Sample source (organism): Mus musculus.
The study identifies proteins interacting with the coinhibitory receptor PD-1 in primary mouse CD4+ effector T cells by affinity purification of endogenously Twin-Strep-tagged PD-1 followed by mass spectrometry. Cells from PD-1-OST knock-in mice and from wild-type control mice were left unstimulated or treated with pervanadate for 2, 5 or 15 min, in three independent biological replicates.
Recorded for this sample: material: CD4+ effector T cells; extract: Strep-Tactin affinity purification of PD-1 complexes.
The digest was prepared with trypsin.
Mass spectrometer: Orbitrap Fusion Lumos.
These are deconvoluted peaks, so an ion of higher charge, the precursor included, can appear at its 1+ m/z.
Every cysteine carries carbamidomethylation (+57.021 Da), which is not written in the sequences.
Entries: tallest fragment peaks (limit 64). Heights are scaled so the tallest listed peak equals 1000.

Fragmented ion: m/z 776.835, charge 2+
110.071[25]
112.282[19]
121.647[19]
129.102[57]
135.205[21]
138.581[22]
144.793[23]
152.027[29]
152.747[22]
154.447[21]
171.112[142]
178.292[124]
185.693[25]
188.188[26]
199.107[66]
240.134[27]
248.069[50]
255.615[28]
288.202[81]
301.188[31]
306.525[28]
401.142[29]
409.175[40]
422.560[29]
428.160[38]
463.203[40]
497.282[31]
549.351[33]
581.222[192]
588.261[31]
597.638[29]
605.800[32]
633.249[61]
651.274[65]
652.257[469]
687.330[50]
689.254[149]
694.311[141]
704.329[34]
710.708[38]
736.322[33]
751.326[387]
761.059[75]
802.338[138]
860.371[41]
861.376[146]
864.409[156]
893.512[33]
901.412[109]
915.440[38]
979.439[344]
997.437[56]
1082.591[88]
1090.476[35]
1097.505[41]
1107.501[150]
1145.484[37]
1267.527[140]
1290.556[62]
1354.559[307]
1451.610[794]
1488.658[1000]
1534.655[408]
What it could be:
  TPSCQDIVAGDM[Oxidation]S[Formyl]K | 90%
Theoretical neutral mass: 1551.6545 Da | Matched intensity: 56% | Protein's organism: Mus musculus
Marked peaks: 129.102 [y1-H2O], 171.112 [a2], 199.107 [b2], 248.069 [SC internal], 409.175 [y3], 428.160 [b4-H2O], 581.222 [y5], 588.261 [y6-CH4SO], 652.257 [y6], 687.330 [y7-CH4SO], 689.254 [b6], 751.326 [y7], 802.338 [b7], 864.409 [y8], 901.412 [b8], 915.440 [y9-CH4SO], 979.439 [y9], 1090.476 [y10-NH3], 1107.501 [y10], 1267.527 [y11], 1290.556 [y12-CH4SO], 1354.559 [y12], 1451.610 [y13]